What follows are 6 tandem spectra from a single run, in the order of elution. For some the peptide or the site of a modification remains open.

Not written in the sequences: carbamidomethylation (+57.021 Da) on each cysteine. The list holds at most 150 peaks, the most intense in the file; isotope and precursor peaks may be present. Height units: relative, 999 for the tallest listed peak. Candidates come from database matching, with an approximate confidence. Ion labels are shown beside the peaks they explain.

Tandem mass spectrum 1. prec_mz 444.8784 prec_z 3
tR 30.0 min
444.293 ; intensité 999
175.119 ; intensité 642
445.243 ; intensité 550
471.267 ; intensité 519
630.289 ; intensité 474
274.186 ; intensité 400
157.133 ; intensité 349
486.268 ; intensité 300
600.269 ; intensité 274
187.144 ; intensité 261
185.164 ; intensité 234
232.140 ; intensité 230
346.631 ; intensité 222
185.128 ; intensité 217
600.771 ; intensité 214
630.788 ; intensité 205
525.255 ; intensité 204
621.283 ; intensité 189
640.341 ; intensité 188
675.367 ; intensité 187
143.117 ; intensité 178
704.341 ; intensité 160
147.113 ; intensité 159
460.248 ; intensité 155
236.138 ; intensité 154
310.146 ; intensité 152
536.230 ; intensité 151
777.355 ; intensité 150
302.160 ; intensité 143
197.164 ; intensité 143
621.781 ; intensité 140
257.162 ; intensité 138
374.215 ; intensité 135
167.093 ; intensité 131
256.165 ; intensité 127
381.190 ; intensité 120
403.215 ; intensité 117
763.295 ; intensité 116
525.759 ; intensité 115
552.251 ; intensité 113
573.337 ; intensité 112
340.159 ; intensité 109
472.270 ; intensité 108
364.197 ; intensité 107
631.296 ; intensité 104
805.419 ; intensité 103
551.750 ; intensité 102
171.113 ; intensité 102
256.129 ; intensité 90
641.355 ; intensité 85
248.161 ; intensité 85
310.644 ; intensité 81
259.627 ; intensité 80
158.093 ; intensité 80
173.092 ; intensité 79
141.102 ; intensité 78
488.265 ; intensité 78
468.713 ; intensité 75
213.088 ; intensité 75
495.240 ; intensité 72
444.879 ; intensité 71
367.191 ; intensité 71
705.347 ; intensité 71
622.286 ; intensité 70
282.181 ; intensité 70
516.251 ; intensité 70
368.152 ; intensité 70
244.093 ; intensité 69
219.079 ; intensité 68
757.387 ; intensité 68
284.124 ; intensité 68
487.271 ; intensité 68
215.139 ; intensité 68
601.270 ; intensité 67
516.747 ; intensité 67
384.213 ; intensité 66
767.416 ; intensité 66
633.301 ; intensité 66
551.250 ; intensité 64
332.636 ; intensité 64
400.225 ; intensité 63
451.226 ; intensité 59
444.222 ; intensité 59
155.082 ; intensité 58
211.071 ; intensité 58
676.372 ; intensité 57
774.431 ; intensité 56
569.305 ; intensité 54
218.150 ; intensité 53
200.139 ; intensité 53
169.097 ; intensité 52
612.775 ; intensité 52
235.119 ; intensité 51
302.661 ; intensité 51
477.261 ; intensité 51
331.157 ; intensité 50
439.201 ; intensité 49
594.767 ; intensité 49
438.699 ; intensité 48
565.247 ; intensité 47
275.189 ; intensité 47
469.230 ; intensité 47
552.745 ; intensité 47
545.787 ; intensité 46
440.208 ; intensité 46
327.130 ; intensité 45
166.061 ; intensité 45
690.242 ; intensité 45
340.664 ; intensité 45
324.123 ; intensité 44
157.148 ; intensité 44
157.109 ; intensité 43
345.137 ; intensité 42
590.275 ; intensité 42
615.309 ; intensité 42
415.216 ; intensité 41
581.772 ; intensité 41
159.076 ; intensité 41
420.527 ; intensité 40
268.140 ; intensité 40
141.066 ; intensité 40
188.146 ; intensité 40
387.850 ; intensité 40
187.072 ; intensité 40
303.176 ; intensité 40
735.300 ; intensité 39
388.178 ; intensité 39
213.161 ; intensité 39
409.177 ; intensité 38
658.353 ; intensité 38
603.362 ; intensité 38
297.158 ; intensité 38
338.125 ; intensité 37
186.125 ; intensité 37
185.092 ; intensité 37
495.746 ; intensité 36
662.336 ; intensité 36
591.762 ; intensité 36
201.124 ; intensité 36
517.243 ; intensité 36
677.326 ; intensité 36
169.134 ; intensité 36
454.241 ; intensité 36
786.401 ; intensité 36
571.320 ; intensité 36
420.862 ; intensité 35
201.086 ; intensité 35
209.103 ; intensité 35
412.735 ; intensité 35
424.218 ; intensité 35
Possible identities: no confident match

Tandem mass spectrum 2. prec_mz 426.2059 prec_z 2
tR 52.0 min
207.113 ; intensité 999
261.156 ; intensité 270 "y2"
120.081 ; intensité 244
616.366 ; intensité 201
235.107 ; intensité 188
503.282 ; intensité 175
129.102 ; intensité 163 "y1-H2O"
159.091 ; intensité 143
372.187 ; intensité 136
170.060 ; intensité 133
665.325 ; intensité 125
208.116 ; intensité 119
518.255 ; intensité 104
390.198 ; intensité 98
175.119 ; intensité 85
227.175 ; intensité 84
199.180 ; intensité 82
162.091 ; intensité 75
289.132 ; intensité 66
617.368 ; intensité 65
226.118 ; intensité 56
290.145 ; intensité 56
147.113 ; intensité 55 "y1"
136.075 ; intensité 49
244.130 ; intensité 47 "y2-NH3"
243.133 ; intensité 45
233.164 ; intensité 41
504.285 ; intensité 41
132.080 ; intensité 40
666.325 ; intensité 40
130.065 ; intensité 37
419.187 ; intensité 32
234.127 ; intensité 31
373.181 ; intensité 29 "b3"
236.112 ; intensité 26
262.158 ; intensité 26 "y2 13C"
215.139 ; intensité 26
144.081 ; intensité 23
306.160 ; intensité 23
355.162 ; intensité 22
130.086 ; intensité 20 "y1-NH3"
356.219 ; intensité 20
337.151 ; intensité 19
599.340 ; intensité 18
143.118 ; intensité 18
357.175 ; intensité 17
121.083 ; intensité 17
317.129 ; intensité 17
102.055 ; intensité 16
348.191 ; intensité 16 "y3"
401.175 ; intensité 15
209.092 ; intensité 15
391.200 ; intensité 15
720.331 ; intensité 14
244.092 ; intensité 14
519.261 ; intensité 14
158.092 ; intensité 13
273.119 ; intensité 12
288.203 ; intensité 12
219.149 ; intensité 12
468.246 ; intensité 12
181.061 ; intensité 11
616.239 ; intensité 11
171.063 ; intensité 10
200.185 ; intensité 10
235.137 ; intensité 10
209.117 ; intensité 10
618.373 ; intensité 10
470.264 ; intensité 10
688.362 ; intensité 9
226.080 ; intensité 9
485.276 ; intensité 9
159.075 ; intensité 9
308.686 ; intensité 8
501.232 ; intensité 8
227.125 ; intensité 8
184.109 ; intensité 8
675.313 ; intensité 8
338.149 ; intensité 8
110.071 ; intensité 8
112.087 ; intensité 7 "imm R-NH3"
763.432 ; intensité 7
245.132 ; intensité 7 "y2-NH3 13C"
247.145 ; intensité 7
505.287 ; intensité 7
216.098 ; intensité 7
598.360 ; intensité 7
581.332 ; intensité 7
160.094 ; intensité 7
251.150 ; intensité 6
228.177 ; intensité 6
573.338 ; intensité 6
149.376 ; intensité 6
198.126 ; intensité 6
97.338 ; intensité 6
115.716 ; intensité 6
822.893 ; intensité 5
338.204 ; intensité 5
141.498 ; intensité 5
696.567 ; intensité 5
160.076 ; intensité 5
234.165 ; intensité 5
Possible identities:
* TRDMSNK (40%)
Probable co-eluting peptide: SFLLENK (2+), giving b2 235.107, y3 390.198, y4 503.282, y5 616.366, y6 763.432

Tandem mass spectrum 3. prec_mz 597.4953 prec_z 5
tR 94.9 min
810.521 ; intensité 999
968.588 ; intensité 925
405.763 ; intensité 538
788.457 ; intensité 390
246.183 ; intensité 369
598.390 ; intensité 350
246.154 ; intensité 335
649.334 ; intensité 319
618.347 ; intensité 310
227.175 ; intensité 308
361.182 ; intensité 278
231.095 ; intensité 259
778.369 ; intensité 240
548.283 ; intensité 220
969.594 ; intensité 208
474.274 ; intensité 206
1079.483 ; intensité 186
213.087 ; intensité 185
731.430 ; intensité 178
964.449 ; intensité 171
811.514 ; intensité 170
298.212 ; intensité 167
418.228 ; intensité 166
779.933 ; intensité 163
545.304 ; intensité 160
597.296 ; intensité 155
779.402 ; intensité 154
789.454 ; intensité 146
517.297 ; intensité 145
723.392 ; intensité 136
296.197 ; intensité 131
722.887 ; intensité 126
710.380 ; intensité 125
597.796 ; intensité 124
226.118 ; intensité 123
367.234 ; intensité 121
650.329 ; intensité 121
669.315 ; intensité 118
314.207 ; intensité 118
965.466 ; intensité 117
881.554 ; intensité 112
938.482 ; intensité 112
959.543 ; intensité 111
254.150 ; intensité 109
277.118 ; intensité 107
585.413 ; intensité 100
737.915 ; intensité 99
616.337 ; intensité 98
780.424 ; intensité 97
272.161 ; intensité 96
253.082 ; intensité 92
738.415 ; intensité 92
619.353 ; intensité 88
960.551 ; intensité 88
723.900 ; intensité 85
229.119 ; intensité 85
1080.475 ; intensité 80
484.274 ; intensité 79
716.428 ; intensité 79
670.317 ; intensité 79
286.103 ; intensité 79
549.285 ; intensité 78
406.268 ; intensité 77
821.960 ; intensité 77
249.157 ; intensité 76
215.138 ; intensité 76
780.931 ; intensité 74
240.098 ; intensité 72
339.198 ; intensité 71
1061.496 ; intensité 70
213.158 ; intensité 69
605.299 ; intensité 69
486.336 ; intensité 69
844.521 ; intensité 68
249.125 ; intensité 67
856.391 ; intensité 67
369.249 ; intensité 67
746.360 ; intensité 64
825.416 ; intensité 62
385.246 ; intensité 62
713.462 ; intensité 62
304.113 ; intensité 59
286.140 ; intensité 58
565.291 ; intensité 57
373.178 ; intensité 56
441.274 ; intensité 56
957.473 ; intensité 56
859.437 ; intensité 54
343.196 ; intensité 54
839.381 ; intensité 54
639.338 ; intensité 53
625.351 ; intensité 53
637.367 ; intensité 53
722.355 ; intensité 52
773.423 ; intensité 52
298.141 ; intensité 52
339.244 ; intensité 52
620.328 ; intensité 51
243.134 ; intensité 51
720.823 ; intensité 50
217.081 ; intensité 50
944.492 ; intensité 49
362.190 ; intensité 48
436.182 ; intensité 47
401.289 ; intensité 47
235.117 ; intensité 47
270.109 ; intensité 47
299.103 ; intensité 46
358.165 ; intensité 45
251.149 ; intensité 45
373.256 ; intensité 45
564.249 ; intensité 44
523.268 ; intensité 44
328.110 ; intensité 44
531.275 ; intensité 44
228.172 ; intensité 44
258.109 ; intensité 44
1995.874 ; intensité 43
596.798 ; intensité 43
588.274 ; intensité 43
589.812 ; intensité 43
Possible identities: no reliable match

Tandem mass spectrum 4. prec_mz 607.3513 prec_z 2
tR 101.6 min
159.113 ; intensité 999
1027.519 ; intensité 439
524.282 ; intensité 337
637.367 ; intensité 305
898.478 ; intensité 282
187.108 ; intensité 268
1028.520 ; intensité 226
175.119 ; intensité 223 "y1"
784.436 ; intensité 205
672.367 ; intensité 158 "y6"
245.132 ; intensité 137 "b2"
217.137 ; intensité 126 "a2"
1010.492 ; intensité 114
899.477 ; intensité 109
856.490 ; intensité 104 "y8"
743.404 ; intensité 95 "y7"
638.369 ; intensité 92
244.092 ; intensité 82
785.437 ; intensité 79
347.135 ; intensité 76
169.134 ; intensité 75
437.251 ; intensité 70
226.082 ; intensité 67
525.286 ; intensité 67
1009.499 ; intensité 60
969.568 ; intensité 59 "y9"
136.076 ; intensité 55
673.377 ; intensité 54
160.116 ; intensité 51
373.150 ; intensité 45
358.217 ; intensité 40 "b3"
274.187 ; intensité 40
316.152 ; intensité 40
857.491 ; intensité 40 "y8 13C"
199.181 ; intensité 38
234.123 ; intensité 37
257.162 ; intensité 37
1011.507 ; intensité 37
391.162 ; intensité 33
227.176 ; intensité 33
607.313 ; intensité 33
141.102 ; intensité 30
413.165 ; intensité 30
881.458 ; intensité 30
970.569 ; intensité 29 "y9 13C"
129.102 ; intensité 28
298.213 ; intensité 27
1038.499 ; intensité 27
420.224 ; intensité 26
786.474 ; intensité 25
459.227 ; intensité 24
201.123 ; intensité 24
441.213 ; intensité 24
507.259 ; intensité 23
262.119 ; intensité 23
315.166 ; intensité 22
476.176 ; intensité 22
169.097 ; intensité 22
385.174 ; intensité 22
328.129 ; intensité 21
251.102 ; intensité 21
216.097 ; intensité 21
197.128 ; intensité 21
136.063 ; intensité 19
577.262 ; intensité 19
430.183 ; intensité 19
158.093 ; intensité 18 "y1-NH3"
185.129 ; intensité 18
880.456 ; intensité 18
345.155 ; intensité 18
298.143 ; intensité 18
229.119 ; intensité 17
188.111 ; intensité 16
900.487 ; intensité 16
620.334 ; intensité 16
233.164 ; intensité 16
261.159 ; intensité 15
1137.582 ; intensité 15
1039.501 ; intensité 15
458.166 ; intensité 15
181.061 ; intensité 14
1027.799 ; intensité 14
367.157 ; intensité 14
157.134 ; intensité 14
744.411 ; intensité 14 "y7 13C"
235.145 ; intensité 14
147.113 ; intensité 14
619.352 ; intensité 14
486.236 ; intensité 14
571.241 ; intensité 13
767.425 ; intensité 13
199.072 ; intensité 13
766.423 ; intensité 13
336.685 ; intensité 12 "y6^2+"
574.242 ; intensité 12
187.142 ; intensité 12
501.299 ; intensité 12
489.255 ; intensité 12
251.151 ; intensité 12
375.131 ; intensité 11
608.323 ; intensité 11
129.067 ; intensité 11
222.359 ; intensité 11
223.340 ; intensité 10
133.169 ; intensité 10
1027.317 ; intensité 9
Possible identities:
* LMILAPVVSDR (70%)
Probable co-eluting peptide: SVENFLSYVR (2+), giving b2 187.108, y2 274.187, b3 316.152, y3 437.251, y4 524.282, b5 577.262, y5 637.367, y6 784.436, y7 898.478, y8 1027.519, b9 1039.501

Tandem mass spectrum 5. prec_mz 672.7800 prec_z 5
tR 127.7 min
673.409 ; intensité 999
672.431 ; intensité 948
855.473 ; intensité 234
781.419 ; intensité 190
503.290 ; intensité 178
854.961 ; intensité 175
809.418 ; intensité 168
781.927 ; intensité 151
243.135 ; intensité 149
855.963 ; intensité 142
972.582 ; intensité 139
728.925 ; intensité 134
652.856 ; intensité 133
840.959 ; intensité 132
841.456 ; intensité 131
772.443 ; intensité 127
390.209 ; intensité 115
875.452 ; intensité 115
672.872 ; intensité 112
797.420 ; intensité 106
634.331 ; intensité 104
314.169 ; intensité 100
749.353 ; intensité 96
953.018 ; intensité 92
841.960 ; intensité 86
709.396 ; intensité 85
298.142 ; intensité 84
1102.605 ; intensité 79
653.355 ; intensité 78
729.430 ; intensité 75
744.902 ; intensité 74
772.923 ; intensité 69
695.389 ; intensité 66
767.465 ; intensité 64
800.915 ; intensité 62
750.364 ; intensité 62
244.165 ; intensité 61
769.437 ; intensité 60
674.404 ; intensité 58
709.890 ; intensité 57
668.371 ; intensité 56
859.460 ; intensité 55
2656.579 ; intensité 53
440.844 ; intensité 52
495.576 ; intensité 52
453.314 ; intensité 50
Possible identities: unknown

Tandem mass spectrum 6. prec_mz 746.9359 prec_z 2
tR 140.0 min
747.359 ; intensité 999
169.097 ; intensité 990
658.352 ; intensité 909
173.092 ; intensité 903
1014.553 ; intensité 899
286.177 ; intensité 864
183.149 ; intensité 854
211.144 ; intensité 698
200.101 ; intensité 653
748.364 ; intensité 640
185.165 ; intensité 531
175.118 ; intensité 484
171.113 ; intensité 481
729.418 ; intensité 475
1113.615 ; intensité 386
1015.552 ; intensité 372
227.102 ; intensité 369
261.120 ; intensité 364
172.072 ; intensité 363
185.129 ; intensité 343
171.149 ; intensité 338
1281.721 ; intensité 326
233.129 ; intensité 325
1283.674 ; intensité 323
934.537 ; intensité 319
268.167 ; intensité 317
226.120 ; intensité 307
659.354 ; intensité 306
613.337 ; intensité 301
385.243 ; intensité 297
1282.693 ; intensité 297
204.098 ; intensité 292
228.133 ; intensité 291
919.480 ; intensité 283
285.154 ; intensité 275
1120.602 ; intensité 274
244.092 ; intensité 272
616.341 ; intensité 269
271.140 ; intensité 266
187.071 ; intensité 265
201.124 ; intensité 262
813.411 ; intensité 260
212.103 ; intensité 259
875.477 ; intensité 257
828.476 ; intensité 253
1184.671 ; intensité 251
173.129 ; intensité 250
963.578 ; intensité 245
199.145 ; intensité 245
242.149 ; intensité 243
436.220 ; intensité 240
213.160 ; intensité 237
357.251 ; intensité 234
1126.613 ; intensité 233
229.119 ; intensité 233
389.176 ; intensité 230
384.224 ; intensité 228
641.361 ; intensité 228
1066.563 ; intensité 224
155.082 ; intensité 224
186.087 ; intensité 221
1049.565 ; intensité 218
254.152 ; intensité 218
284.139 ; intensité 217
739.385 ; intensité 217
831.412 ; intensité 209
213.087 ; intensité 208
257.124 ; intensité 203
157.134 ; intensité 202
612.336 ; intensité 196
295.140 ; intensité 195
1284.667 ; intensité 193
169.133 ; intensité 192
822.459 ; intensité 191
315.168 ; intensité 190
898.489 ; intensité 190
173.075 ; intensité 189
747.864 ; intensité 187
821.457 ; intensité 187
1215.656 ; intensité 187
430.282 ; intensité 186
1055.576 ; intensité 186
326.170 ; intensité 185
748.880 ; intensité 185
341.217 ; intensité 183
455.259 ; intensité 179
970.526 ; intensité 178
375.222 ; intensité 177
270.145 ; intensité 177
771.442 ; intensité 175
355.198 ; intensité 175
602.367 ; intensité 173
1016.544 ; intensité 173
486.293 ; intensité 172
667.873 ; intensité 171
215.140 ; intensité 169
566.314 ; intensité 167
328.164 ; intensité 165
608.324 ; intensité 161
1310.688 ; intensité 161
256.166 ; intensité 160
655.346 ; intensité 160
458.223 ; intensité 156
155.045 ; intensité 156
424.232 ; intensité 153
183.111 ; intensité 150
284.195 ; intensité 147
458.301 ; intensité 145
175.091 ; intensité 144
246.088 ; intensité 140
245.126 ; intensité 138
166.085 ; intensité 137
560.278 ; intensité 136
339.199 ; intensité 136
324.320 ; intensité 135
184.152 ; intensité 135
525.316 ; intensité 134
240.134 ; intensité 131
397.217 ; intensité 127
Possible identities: unknown

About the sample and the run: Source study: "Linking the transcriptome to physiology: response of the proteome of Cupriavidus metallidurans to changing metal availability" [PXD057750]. The sample analysed here came from Cupriavidus metallidurans CH34. Recorded for this sample: medium: Tris-buffered mineral salt medium with sodium gluconate. Enzyme: trypsin. Instrument: Orbitrap Exploris 480, HCD.